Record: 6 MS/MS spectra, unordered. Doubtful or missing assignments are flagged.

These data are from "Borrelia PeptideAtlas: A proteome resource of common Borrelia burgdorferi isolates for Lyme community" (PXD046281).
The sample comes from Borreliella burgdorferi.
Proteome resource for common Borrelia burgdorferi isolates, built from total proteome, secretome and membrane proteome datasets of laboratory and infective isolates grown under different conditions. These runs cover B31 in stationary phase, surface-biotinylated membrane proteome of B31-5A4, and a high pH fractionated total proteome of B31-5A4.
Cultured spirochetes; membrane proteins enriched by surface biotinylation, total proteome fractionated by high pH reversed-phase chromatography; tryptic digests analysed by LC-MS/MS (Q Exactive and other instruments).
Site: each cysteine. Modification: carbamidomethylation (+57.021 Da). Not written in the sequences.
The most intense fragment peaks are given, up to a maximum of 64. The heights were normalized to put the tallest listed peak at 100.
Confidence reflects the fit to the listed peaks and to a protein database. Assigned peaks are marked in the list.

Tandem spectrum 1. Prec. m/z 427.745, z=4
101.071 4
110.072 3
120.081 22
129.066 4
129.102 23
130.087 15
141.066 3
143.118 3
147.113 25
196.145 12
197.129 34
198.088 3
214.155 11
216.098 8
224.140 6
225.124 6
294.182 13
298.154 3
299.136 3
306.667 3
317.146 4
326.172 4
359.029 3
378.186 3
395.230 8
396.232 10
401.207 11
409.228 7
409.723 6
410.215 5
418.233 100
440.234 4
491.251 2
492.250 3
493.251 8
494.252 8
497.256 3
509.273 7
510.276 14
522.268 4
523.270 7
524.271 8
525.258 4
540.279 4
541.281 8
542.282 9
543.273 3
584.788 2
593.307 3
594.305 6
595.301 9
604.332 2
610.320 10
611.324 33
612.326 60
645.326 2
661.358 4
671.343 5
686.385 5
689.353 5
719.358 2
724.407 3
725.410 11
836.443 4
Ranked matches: not identified

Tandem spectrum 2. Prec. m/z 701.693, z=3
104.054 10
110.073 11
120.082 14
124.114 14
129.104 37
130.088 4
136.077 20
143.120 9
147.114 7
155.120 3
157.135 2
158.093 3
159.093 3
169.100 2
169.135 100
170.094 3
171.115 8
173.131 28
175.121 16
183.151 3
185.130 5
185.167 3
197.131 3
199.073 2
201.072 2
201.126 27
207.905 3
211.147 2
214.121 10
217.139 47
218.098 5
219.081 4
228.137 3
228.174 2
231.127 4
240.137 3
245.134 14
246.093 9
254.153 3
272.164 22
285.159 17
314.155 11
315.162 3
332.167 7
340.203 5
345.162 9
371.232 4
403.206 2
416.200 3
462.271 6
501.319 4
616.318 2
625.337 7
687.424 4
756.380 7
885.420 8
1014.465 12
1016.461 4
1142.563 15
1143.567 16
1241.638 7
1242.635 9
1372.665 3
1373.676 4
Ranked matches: not identified

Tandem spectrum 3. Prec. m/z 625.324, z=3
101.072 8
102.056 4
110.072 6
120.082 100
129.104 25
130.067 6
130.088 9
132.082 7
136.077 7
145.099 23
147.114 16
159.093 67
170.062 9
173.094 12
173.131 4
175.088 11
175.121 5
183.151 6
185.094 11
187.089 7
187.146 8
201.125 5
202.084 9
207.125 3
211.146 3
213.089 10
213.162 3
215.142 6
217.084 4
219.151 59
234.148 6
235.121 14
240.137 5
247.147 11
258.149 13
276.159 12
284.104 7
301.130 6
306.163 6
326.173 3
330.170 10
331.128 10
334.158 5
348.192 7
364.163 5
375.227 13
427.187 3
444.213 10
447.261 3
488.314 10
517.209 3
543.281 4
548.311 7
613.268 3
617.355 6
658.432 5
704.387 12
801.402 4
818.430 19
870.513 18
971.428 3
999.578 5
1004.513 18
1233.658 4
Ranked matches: unidentified

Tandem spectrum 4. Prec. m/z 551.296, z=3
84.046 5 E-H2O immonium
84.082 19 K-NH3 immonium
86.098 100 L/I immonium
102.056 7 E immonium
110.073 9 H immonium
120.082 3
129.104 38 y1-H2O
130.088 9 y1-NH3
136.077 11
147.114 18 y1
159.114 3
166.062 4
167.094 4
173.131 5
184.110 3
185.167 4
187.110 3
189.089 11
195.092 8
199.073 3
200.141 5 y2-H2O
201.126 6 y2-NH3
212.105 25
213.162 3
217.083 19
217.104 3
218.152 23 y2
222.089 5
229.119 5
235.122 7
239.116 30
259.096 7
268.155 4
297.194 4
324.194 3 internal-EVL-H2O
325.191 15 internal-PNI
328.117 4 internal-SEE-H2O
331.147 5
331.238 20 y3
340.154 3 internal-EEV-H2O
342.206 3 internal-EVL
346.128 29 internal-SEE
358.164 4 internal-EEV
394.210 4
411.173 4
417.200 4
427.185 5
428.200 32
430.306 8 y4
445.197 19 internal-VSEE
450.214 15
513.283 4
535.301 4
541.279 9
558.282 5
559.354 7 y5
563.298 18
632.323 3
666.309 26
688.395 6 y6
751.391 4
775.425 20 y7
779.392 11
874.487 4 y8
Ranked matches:
1. (+42.01)-HPNICIVSEEVLAK via the M+1 peak [fairly confident]
2. (+42.01)-HPN(+0.98)ICIVSEEVLAK [doubtful]
The extra dalton could be deamidation or an isotope peak.

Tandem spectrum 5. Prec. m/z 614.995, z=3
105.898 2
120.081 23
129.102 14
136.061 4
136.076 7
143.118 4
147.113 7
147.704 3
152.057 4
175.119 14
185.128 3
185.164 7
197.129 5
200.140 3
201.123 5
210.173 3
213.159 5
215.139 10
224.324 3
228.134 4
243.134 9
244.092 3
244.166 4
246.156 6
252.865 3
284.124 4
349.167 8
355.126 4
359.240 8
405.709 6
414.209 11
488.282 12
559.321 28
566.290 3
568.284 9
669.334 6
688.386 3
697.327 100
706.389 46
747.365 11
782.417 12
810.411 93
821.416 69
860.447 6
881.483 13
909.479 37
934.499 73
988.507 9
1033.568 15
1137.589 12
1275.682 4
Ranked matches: unassigned

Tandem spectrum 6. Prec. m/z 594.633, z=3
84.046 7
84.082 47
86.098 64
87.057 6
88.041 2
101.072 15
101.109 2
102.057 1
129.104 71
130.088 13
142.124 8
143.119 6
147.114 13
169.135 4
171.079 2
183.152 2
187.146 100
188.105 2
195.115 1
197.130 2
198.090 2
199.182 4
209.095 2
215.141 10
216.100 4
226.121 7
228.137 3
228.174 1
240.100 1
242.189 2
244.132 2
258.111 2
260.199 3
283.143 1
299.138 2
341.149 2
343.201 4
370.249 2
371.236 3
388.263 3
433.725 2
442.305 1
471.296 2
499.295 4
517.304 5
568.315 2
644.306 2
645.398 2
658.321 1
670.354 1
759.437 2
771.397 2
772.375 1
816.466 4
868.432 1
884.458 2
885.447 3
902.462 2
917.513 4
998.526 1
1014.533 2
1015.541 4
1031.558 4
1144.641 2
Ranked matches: unassigned